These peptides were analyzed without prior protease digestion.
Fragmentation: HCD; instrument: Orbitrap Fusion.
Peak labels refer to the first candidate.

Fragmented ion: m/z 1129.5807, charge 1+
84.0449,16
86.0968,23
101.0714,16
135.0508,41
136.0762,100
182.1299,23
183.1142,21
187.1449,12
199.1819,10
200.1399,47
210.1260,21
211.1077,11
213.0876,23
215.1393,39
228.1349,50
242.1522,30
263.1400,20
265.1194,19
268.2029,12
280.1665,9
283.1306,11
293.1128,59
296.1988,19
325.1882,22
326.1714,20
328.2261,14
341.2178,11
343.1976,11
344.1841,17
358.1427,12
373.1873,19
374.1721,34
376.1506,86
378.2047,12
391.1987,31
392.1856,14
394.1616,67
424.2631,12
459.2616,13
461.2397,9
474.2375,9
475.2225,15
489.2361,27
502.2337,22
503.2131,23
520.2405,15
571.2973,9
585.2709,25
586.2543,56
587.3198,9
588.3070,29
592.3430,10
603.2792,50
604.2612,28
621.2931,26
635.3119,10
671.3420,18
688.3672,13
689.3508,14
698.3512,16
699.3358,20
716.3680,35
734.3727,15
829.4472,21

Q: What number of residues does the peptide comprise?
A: It has 9 residues.

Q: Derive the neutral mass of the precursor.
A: Neutral mass = 1 × (m/z − 1.00728) = 1128.573 Da.

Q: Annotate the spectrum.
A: imm(E-H2O) 84.0449, imm(L/I) 86.0968, a1 101.0714, imm(Y) 136.0762, a2 200.1399, b2 228.1349, y2-H2O 265.1194, y2 283.1306, int. ETL-H2O 326.1714, int. TLL 328.2261, int. ETL 344.1841, int. VYE-H2O 374.1721, int. YET-H2O 376.1506, y3-H2O 378.2047, b3 391.1987, int. VYE 392.1856, int. YET 394.1616, b4-H2O 502.2337, b4-NH3 503.2131, b4 520.2405, y5-H2O 592.3430, b5-H2O 603.2792, b5-NH3 604.2612, b5 621.2931, b6-H2O 716.3680, b6 734.3727, b7-H2O 829.4472

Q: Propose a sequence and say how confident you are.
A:
#1 QVYETLLTY - 0.99

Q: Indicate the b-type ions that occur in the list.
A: b2, b3, b4, b5 and b6.

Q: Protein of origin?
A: Tubulin-specific chaperone D (TBCD, Q9BTW9), residues 1131 to 1139.

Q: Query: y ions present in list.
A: y2.

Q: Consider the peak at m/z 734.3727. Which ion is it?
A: The peak at m/z 734.3727 is the ion b6, which here means the first 6 residues (QVYETL), charge 1+.